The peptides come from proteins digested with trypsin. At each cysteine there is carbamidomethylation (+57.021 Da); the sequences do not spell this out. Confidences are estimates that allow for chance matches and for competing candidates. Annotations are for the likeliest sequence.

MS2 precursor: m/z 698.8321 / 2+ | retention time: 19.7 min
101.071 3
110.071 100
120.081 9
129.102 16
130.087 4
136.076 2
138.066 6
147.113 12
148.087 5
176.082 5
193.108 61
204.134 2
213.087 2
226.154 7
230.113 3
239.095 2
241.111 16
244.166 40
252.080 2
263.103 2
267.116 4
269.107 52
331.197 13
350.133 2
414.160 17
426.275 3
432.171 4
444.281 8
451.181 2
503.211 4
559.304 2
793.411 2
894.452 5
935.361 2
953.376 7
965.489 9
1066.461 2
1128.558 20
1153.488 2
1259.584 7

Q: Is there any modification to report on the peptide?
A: Negative.

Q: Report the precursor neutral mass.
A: 1395.650 Da, found by subtracting 1.00728 from the m/z and multiplying the difference by 2.

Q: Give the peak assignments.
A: 110.071 [imm. H] | 120.081 [imm. F] | 129.102 [y1-H2O] | 130.087 [y1-NH3] | 136.076 [imm. Y] | 147.113 [y1] | 226.154 [y2-H2O] | 241.111 [a2] | 244.166 [y2] | 263.103 [internal FD] | 269.107 [b2] | 331.197 [y3] | 350.133 [internal SFD] | 414.160 [b3-H2O] | 426.275 [y4-H2O] | 432.171 [b3] | 444.281 [y4] | 451.181 [internal TSFD] | 503.211 [b4] | 559.304 [y5] | 793.411 [y7] | 894.452 [y8] | 935.361 [b8-H2O] | 953.376 [b8] | 965.489 [y9] | 1066.461 [b9] | 1128.558 [y10] | 1153.488 [b10] | 1259.584 [y11]

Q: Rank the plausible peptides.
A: {"HMYATSFDLSPK": "very strong, 99%"}

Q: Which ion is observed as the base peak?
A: At m/z 110.071 the ion is imm. H, which denotes the immonium ion of histidine.

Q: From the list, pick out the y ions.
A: y1, y2, y3, y4, y5, y7, y8, y9, y10 and y11.

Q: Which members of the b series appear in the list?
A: b2, b3, b4, b8, b9 and b10.